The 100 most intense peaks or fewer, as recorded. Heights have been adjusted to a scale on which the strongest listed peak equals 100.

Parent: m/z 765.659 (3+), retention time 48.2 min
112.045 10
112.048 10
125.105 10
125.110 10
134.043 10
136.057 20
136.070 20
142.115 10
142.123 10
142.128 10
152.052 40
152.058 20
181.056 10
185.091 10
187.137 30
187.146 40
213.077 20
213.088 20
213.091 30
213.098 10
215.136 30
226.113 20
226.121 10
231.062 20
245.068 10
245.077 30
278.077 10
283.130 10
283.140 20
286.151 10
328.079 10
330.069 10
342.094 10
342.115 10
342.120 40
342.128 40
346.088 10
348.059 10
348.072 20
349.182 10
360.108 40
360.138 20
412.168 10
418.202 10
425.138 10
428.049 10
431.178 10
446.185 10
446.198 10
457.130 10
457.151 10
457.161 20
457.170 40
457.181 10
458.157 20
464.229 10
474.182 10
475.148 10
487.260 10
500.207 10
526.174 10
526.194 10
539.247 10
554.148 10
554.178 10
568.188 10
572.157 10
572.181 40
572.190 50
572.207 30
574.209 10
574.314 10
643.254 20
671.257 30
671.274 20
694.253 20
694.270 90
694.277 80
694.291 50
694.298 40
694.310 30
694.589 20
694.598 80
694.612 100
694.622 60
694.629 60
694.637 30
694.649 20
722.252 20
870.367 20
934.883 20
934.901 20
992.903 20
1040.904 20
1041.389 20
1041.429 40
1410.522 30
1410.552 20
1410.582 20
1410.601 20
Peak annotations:
| m/z | ion |
|---|---|
| 134.04 | y1 |
| 722.25 | y6 |
| 1410.55 | y12 |
| 934.88 | y16++ |
| 1040.90 | y18++ |
| 694.27 | y18+++ |
| 215.14 | b2 |
| 671.27 | b6 |
| 231.06 | y2-H2O |
| 346.09 | y3-H2O |
| 474.18 | y8-H2O++ |
| 187.15 | a2 |
Top hit: LTPDEDDVPQGYKDKDDDDD (90%)
Elemental formula: C94H139N23O44
Protein: Transmembrane protein 186 (CHLRE_12g540051v5, A0A2K3D6Z1)
Protein positions: 314-333
Taxon: Chlamydomonas reinhardtii
Measured neutral mass: 2293.955 Da

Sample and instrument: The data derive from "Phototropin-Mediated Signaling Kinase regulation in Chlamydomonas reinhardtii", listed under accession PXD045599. Taxonomy: Chlamydomonas reinhardtii. Digestion: trypsin. Mass spectrometer: TripleTOF 5600.